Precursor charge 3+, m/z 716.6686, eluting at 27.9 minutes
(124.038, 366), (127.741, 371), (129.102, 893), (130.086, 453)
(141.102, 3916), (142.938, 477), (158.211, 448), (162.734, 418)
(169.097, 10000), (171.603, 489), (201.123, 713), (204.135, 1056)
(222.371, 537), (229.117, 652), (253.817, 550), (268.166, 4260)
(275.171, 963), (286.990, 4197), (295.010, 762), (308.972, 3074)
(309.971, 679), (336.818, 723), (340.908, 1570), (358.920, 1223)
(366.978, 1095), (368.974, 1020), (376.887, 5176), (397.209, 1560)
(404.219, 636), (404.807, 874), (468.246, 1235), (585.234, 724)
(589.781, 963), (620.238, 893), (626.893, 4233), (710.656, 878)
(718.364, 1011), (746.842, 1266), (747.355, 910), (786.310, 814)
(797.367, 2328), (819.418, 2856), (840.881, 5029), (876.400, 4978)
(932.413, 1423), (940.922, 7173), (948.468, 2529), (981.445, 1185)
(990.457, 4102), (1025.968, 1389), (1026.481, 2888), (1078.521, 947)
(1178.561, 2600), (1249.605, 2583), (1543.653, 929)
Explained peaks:
- 204.135: y2+
- 275.171: y3+
- 404.219: y4+
- 819.418: y8+
- 948.468: y9+
- 1178.561: y11+
- 589.781: y11++
- 746.842: y15++
- 797.367: y16++
- 840.881: y17++
- 876.400: y18++
- 940.922: y19++
- 990.457: y20++
- 1025.968: y21++
- 169.097: b2+
- 268.166: b3+
- 397.209: b4+
- 468.246: b5+
- 129.102: y1-H2O+
- 130.086: y1-NH3+
- 932.413: y19-NH3++
- 981.445: y20-H2O++
- 141.102: a2+
- 201.123: internal VE-CO
- 229.117: internal VE
Top candidate: PAVEASTGGEATQ[Deamidated]ETGKEEAGK (secure)
Modifications: deamidation on Q13 | Theoretical neutral mass: 2146.9866 Da | Precursor mass error: -1.2 ppm | Source protein: 182 kDa tankyrase-1-binding protein (TNKS1BP1, Q9C0C2) | Location: 103-124 | Species: Homo sapiens | Observed mass: 2146.984 Da

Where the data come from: Sample from Homo sapiens. Peptides were generated by digestion with trypsin. Fragmentation type: HCD.